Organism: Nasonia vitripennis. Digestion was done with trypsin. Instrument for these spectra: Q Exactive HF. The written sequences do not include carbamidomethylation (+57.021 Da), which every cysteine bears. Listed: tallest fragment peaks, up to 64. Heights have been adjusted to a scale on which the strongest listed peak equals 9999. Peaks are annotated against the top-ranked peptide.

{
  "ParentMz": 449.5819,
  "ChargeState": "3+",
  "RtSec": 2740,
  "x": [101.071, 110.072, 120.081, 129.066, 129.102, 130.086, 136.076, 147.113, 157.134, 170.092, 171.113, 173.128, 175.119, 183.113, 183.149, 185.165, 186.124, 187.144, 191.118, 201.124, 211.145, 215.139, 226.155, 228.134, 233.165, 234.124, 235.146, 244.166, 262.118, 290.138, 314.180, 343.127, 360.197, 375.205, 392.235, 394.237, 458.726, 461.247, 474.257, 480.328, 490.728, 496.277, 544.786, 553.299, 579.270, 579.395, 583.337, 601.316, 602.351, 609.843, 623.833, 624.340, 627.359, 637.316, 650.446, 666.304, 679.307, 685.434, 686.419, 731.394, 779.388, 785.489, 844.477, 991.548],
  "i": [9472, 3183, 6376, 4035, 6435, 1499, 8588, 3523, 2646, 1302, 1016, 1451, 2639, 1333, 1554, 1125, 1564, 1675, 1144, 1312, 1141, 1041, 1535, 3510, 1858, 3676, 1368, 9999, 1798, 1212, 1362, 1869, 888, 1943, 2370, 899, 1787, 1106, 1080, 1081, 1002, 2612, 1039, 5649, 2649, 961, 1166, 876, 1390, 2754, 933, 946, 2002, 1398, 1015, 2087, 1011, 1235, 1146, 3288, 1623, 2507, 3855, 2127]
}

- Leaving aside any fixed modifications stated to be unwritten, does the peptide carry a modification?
  No, none.

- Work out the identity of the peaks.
  244.17: y(2) | 101.07: a(2) | 129.10: y(1)-18 | 120.08: imm(F) | 553.30: y(9)^2+ | 129.07: b(2) | 844.48: y(7) | 234.12: internal NF-28 | 147.11: y(1) | 228.13: internal IN | 731.39: y(6) | 609.84: y(10)^2+ | 496.28: y(8)^2+ | 991.55: y(8) | 375.21: internal INF | 262.12: internal NF | 226.16: y(2)-18 | 130.09: y(1)-17 | 602.35: y(5) | 474.26: y(4) | 544.79: y(9)-17^2+

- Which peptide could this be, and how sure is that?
  GAINFLEKTEPK
Estimated confidence: 0.99

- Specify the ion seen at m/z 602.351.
  At m/z 602.351 the ion is y(5), which denotes the last 5 residues (KTEPK), charge 1+.

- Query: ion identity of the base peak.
  The peak at m/z 244.166 belongs to y(2), i.e. the last 2 residues (PK), charge 1+.

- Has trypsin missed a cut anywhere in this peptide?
  1 left uncut: after K8.

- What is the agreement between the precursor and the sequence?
  From the calculated m/z, 449.5820, an error of -0.2 ppm follows.